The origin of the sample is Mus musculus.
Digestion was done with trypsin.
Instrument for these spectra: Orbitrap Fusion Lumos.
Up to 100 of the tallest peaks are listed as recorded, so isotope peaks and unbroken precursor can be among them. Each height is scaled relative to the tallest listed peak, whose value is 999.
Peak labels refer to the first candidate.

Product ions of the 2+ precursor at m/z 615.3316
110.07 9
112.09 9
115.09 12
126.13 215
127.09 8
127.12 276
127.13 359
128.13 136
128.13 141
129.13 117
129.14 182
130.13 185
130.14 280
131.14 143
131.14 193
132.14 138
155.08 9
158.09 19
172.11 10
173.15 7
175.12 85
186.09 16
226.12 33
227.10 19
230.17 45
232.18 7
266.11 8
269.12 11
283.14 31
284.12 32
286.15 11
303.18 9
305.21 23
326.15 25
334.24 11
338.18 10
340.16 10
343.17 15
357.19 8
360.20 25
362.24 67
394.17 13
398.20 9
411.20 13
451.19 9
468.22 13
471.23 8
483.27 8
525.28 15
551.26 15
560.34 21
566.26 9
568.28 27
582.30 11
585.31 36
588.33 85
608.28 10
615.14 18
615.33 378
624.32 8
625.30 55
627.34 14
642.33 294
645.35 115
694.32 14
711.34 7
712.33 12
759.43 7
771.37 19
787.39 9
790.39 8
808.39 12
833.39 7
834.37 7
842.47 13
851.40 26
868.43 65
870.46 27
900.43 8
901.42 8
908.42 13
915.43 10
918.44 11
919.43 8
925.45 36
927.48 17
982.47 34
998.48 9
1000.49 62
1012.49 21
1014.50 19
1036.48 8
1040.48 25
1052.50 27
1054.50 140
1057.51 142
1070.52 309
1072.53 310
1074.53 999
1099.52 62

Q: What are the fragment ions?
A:
* 175.12 = y1
* 303.18 = y2
* 360.20 = y3
* 585.31 = y5
* 642.33 = y6
* 771.37 = y7
* 868.43 = y8
* 362.24 = b1
* 588.33 = b3
* 645.35 = b4
* 870.46 = b6
* 927.48 = b7
* 158.09 = y1-NH3
* 286.15 = y2-NH3
* 343.17 = y3-NH3
* 471.23 = y4-NH3
* 568.28 = y5-NH3
* 625.30 = y6-NH3
* 851.40 = y8-NH3
* 627.34 = b4-H2O
* 334.24 = a1
* 560.34 = a3
* 842.47 = a6
* 615.33 = precursor++
* 266.11 = int(PEG-H2O)
* 283.14 = int(GPQ)
* 284.12 = int(PEG)
* 340.16 = int(GPQG)
* 411.20 = int(PQGQ)
* 566.26 = int(PEGPQG)
* 112.09 = Imm-R-NH3
* 305.21 = cleaved tag
* 126.13 = reporter
* 127.12 = reporter
* 127.13 = reporter
* 128.13 = reporter
* 128.13 = reporter
* 129.13 = reporter
* 129.14 = reporter
* 130.13 = reporter
* 130.14 = reporter
* 131.14 = reporter
* 131.14 = reporter
* 132.14 = reporter

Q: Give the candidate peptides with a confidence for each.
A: [TMTpro]-GPEGPQGQR, probability 99%

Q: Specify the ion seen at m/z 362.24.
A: Identity of m/z 362.24: b1 - the first residue (G), charge 1+.

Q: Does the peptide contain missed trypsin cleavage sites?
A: There are none.

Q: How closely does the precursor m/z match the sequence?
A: The m/z calculates to 615.3315, so the error is +0.1 ppm.